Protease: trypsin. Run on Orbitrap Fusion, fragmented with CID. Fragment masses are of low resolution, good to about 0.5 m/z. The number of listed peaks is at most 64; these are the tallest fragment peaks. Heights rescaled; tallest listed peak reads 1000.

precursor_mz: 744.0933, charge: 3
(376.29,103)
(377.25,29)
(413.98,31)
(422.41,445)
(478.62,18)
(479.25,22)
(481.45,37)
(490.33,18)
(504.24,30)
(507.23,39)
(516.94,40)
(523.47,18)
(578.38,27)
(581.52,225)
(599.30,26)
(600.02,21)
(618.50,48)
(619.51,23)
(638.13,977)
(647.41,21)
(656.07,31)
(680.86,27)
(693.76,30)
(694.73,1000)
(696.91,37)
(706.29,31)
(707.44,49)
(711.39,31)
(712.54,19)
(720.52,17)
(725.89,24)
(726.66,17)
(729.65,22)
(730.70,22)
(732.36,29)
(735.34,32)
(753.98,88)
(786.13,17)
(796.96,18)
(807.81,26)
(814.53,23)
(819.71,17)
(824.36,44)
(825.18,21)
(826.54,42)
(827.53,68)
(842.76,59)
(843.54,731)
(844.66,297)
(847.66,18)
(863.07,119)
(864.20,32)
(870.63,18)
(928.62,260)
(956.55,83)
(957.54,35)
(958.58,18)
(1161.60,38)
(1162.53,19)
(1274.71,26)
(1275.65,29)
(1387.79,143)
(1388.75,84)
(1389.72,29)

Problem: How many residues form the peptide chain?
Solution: Its length is 15 residues.

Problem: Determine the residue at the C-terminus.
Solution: It is lysine (K).

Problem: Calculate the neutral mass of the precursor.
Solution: 2229.258 Da; that is (m/z − 1.00728) times 3.

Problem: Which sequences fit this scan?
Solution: (+229.16)-IDWVAFAEIIPQNQK(+229.16) [confident, 99%]

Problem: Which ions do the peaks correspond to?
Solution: 694.73 is b10++ | 638.13 is b9++ | 843.54 is y5 | 422.41 is y5++ | 844.66 is y5 13C | 581.52 is b8++ | 1387.79 is b10 | 376.29 is y1 | 1388.75 is b10 13C | 956.55 is y6 | 618.50 is y3 | 826.54 is y5-NH3 | 516.94 is b7++ | 1161.60 is b8 | 957.54 is y6 13C | 504.24 is y2 | 377.25 is y1 13C | 1274.71 is b9 | 619.51 is y3 13C | 814.53 is b5 | 600.02 is y8++ | 1162.53 is b8 13C

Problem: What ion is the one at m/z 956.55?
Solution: That's y6 at m/z 956.55, in other words the last 6 residues (IPQNQK), charge 1+.

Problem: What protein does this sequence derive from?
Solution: ATP synthase peripheral stalk subunit d, mitochondrial (ATP5PD, O75947), residues 11 to 25.

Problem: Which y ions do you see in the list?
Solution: y1, y2, y3, y5, y6 and y8.

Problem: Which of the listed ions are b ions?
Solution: b5, b7, b8, b9 and b10.